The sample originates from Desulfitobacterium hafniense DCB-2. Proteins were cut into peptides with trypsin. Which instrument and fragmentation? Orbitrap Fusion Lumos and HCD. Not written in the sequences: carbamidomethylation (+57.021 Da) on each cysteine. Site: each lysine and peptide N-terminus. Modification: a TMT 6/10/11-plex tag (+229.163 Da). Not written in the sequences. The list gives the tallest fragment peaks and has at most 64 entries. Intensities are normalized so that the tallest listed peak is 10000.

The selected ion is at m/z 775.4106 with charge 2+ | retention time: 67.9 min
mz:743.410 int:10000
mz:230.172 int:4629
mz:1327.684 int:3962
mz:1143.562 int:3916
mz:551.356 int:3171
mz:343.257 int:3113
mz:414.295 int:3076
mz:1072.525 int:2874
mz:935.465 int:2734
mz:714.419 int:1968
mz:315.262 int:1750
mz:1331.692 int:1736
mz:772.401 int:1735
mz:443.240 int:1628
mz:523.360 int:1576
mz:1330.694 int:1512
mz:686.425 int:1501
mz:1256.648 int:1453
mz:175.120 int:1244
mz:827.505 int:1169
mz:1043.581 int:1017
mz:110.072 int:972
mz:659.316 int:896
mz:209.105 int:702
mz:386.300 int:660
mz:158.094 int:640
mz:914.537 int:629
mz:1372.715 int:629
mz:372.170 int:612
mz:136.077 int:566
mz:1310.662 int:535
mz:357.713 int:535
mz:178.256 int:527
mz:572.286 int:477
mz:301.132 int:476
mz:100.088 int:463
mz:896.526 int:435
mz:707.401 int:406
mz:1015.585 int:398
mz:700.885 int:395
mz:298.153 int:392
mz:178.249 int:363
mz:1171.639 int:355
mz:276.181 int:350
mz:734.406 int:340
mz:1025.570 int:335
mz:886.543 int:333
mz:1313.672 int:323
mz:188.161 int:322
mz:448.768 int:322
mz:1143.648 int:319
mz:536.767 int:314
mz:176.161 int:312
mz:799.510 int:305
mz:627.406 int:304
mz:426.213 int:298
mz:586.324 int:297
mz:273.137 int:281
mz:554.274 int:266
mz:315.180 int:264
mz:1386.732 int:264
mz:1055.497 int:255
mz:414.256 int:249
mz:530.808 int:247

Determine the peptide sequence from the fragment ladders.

The precursor is at m/z 775.4106, its charge is 2+, and its neutral mass is 1548.807 Da.

b ladder as read from the N-terminus, with a proton (1.007) as the base:
b1 343.257: +342.250 = L/I with the terminal +229.16
b2 414.295: +71.038 = A
b3 551.356: +137.061 = H
b4 714.419: +163.063 = Y
b5 827.505: +113.086 = L/I
b6 914.537: +87.032 = S
b7 1043.581: +129.044 = E
b8 1171.639: +128.058 = Q
The whole peptide (MH+ - H2O) lies 360.16 above the last b ion, matching a gap (residues unknown)

Result: LAHYLSEQ[360.16 Da], incomplete where a mass is shown. L stands for leucine or isoleucine, which have the same mass.

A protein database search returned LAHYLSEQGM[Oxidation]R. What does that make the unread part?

360.16: GM[Oxidation]R, 360.158 by calculation
Calculated mass 1548.792 Da; observed 1548.807 Da.

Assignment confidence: very strong, 99%
Labelled peaks: {"p-CH4SO++": 743.410, "intact tag": 230.172, "y10-CH4SO": 1143.562, "b3": 551.356, "b1": 343.257, "b2": 414.295, "y9-CH4SO": 1072.525, "y8-CH4SO": 935.465, "b4": 714.419, "a1": 315.262, "y7-CH4SO": 772.401, "y4-CH4SO": 443.240, "a3": 523.360, "a4": 686.425, "y1": 175.120, "b5": 827.505, "b7": 1043.581, "immonium H": 110.072, "y6-CH4SO": 659.316, "a2": 386.300, "y1-NH3": 158.094, "b6": 914.537, "internal AHY": 372.170, "immonium Y": 136.077, "y5-CH4SO": 572.286, "b6-H2O": 896.526, "a7": 1015.585, "b8": 1171.639, "b7-H2O": 1025.570, "a6": 886.543, "b6-H2O++": 448.768, "a8": 1143.648, "a5": 799.510, "b8++": 586.324, "y3-CH4SO": 315.180, "b5++": 414.256}